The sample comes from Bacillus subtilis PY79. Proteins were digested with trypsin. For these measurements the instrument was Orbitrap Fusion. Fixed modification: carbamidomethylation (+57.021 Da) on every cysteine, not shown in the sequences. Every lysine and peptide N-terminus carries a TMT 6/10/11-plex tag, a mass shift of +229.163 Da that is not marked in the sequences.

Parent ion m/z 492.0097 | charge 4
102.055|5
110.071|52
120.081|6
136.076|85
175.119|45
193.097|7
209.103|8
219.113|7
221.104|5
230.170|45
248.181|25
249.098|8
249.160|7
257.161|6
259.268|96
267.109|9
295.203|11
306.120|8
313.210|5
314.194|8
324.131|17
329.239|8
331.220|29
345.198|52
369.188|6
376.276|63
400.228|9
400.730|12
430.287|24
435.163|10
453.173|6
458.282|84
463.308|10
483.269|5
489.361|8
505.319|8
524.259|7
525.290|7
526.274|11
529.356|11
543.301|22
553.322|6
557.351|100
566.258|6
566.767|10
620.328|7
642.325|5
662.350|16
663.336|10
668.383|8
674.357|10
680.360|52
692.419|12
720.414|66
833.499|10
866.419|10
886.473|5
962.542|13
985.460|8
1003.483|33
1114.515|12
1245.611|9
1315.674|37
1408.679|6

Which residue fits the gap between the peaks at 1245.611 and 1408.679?
Gap of 163.068 observed, consistent with residue mass 163.063 for tyrosine (Y).

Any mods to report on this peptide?
No, none to report.

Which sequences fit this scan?
DIVYIEHADHPDRR
Probability correct: 99%
Runners-up: none found

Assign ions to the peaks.
- y1, 175.119
- y2, 331.220
- y4, 543.301
- y5, 680.360
- y7, 866.419
- y8, 1003.483
- y9^2, 566.767
- y10, 1245.611
- y11, 1408.679
- b1, 345.198
- b2, 458.282
- b3, 557.351
- b4, 720.414
- b5, 833.499
- b6, 962.542
- y2-H2O, 313.210
- y2-NH3, 314.194
- y4-H2O, 525.290
- y4-NH3, 526.274
- y5-H2O, 662.350
- y5-NH3, 663.336
- y9-H2O, 1114.515
- a2, 430.287
- a3, 529.356
- a4, 692.419
- internal-HA, 209.103
- internal-EH-H2O, 249.098
- internal-EH, 267.109
- internal-HAD, 324.131
- internal-PDR, 369.188
- internal-EHAD, 453.173
- imm. E, 102.055
- imm. H, 110.071
- imm. Y, 136.076
- whole tag, 230.170

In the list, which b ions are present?
b1, b2, b3, b4, b5 and b6.

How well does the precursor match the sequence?
Taking 492.0090 as the calculated m/z, the error equals +1.5 ppm.

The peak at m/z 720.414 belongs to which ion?
The peak at m/z 720.414 belongs to b4, i.e. the first 4 residues (DIVY), charge 1+.